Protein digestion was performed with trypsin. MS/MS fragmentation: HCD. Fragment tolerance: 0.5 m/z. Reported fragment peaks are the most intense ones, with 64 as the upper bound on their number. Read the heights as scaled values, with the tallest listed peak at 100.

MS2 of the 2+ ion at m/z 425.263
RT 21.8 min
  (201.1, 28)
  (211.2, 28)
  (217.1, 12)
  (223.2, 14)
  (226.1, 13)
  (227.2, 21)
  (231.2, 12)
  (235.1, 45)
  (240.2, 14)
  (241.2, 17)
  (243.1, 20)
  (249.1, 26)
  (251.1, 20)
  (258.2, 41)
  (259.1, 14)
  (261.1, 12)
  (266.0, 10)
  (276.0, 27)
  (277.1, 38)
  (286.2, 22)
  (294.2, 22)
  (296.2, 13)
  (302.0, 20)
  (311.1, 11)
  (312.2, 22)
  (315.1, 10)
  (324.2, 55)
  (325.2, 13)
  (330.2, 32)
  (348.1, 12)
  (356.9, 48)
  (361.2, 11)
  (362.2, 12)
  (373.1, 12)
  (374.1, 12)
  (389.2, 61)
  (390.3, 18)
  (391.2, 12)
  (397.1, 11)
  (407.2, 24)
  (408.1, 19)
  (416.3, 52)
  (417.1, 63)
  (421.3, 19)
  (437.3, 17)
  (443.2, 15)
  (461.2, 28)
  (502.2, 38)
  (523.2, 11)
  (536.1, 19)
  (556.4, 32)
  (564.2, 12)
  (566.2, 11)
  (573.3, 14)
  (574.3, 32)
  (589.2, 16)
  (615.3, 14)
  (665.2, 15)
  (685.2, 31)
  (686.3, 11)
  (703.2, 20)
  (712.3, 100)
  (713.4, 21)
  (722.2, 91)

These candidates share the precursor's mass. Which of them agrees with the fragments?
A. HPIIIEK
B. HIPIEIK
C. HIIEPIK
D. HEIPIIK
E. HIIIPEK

A

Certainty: near certain
Marked peaks: 235.1 b2; 276.0 y2; 330.2 b3-H2O; 348.1 b3; 356.9 y6(2+); 389.2 y3; 390.3 y3 13C; 416.3 prec-H2O(2+); 443.2 b4-H2O; 461.2 b4; 502.2 y4; 574.3 b5; 615.3 y5; 712.3 y6; 713.4 y6 13C